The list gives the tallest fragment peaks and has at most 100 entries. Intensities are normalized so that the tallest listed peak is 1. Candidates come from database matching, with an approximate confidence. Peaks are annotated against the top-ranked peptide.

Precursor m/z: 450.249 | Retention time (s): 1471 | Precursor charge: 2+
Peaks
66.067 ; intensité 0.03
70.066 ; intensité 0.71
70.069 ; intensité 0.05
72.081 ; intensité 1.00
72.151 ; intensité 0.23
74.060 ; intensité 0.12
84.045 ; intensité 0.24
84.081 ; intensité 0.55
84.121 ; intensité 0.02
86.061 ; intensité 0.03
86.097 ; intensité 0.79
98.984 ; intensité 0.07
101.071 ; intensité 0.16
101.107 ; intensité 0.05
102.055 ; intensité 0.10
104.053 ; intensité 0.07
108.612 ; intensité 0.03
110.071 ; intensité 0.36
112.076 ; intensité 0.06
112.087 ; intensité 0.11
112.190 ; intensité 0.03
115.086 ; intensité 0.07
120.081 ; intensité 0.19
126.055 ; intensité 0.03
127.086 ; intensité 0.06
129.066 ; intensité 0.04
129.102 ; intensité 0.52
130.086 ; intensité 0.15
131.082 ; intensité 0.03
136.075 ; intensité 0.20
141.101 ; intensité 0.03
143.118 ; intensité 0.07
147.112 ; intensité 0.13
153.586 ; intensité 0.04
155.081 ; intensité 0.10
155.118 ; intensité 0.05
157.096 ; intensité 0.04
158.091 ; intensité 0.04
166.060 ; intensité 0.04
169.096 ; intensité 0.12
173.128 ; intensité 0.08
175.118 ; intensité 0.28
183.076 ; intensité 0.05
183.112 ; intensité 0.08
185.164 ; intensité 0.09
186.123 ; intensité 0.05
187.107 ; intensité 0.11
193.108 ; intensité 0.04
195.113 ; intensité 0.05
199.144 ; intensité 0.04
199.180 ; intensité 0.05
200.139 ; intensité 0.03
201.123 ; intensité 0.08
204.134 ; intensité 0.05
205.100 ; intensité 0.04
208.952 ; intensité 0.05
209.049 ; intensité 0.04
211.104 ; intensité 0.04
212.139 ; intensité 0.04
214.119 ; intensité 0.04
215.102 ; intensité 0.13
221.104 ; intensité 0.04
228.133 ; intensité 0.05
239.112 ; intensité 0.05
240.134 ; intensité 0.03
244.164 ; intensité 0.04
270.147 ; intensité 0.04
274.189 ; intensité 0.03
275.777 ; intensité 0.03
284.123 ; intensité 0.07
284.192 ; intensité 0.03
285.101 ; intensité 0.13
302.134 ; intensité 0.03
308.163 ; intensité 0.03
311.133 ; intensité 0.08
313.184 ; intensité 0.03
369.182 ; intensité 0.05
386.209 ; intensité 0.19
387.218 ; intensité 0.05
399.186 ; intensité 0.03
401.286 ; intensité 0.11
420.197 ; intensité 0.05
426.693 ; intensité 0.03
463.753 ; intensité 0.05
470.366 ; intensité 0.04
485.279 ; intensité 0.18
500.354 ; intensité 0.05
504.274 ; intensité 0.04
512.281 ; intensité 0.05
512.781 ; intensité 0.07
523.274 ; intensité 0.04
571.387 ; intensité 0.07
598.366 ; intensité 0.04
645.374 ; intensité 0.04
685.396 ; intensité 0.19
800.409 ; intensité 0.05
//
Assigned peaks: 70.066 = Imm-P | 72.081 = Imm-V | 86.097 = Imm-L/I | 112.087 = Imm-R-NH3 | 158.091 = y1-NH3 | 175.118 = y1 | 187.107 = a2 | 215.102 = b2 | 284.123 = b3-H2O | 302.134 = b3 | 369.182 = y3-NH3 | 386.209 = y3 | 485.279 = y4 | 598.366 = y5 | 685.396 = y6
Candidates: {"VDSIVPNR": "98%"}
Calculated monoisotopic mass: 898.4872 Da | Intensity explained: 38% | Bond coverage: 5 of 7 | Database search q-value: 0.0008 | Taxon: Nitrospira moscoviensis | Measured neutral mass: 898.483 Da | Stretches of unproven order: V1-D2, P6-N7

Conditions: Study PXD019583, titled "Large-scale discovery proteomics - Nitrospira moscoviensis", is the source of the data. Taxonomy: Nitrospira moscoviensis. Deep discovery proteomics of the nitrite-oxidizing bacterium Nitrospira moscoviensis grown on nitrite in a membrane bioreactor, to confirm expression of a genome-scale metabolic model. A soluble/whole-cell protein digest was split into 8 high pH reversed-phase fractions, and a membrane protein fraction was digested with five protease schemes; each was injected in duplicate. Recorded for this sample: run type: fraction series; strain: M-1; genome: NZ_CP011801.1; material: cells; medium: NOB mineral salts medium with nitrite; setting: membrane bioreactor, steady state; extract: soluble protein fraction, high pH reversed-phase fractionated; fraction: high pH fraction 3. Protein digestion was performed with trypsin. What were the spectra measured on? Q Exactive.